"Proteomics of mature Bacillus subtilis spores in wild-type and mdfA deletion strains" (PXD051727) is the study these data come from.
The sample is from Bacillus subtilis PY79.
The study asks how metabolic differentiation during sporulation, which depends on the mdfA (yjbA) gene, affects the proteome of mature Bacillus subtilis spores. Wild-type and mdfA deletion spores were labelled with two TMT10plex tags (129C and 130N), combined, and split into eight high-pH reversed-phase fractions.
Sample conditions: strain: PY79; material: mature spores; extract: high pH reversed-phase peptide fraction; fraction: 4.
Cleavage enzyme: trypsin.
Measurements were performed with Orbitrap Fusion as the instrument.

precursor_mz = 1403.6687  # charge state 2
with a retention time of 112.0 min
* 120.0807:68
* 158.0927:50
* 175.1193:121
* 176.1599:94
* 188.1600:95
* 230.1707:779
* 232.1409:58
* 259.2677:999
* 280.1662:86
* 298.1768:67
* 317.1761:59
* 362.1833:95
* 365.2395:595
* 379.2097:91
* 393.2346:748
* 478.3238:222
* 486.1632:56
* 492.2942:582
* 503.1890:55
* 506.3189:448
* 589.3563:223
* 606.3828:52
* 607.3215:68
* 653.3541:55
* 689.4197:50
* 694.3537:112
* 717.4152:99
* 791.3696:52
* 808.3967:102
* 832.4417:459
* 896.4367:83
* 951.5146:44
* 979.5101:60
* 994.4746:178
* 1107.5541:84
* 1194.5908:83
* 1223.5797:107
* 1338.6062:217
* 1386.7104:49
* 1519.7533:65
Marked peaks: 175.1193 = y1 | 232.1409 = y2 | 379.2097 = y3 | 492.2942 = y4 | 607.3215 = y5 | 694.3537 = y6 | 808.3967 = y7 | 994.4746 = y8 | 1107.5541 = y9 | 1194.5908 = y10 | 1519.7533 = y13 | 393.2346 = b1 | 506.3189 = b2 | 653.3541 = b3 | 896.4367 = b5 | 158.0927 = y1-NH3 | 362.1833 = y3-NH3 | 791.3696 = y7-NH3 | 1386.7104 = y12-H2O | 589.3563 = b3-CH4SO | 717.4152 = b4-CH4SO | 832.4417 = b5-CH4SO | 979.5101 = b6-CH4SO | 1223.5797 = b8-CH4SO | 1338.6062 = b9-CH4SO | 365.2395 = a1 | 478.3238 = a2 | 280.1662 = int. PLS-H2O | 298.1768 = int. PLS | 503.1890 = int. WNSD | 120.0807 = imm F | 230.1707 = cleaved tag
Best candidate: [TMT6plex]-YLM[Oxidation]QDFEDDPLSIWNSDIFGR
Probability: 99%
PTMs: a TMT 6/10/11-plex tag on the N-terminus and oxidation on M3; Elemental formula: C124[13C]4H185N28[15N]O40S; Calculated monoisotopic mass: 2805.3159 Da; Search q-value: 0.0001; Source protein: Stage IV sporulation protein A (spoIVA, P35149); Position in protein: 427-447; Measured neutral mass: 2805.323 Da